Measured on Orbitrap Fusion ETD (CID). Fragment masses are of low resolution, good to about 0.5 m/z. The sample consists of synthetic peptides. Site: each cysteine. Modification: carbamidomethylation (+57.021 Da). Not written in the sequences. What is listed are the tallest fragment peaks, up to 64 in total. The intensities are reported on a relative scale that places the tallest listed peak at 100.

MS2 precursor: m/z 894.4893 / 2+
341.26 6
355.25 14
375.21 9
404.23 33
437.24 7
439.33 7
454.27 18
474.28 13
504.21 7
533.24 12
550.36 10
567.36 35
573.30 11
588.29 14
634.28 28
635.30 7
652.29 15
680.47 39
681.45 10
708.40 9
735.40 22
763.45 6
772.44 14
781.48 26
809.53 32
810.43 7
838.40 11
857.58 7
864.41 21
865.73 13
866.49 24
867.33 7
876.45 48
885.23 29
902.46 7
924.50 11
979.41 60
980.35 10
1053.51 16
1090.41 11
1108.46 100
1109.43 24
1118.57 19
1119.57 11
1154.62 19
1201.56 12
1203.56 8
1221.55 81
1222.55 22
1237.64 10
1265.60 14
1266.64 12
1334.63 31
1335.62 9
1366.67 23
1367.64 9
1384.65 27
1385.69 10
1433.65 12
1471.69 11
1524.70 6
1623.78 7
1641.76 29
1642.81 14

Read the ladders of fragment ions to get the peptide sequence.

Since the precursor at m/z 894.4893 has charge 2+, its neutral mass is 1786.964 Da.

In the y series, reading runs from the C-terminus and begins at water plus a proton (19.018):
y? 404.23: +385.21 = an unread stretch
y? 533.24: +129.01 = E
y? 634.28: +101.04 = T
y? 735.40: +101.12 = T
y? 864.41: +129.01 = E
y? 979.41: +115.00 = D
y? 1108.46: +129.05 = E
y? 1221.55: +113.09 = L/I
y? 1334.63: +113.08 = L/I
y? 1433.65: +99.02 = V
End of the y ladder to MH+: 354.32 = an unread stretch

We read the b series from the N-terminus, starting from a proton (1.007):
b? 355.25: +354.24 = an unread stretch
b? 454.27: +99.02 = V
b? 567.36: +113.09 = L/I
b? 680.47: +113.11 = L/I
b? 809.53: +129.06 = E
b? 924.50: +114.97 = D
b? 1053.51: +129.01 = E
b? 1154.62: +101.11 = T
b? 1384.65: +230.03 = a gap consistent with D + D, or E + T, or M + V
b? 1471.69: +87.04 = S
b? 1641.76: +170.07 = a gap consistent with A + V, or G + L/I
Final b -> MH+ less water: 128.20 = K/Q

So far the sequence reads [354.24 Da]VLLEDETTES[170.07 Da](K/Q), with masses in place of the unread parts. Read L as L or I.

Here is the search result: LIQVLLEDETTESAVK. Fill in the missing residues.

LIQ accounts for the 354.24 gap (calc. 354.227).
AV accounts for the 170.07 gap (calc. 170.106).
Total: 1786.956 Da calculated, 1786.964 Da from the precursor.

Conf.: confident
Ions assigned: 355.25 -> b3; 404.23 -> y4; 437.24 -> b4-NH3; 454.27 -> b4; 533.24 -> y5; 550.36 -> b5-NH3; 567.36 -> b5; 634.28 -> y6; 635.30 -> y6 13C; 680.47 -> b6; 681.45 -> b6 13C; 708.40 -> y13-H2O²⁺; 735.40 -> y7; 781.48 -> a7 or y14²⁺; 809.53 -> b7; 810.43 -> b7 13C; 838.40 -> y15²⁺; 864.41 -> y8; 924.50 -> b8; 979.41 -> y9; 980.35 -> y9 13C; 1053.51 -> b9; 1090.41 -> y10-H2O; 1108.46 -> y10; 1109.43 -> y10 13C; 1154.62 -> b10; 1203.56 -> y11-H2O; 1221.55 -> y11; 1222.55 -> y11 13C; 1237.64 -> b11-H2O; 1334.63 -> y12; 1335.62 -> y12 13C; 1366.67 -> b12-H2O; 1384.65 -> b12; 1385.69 -> b12 13C; 1433.65 -> y13; 1471.69 -> b13; 1524.70 -> b14-H2O; 1623.78 -> b15-H2O; 1641.76 -> b15; 1642.81 -> b15 13C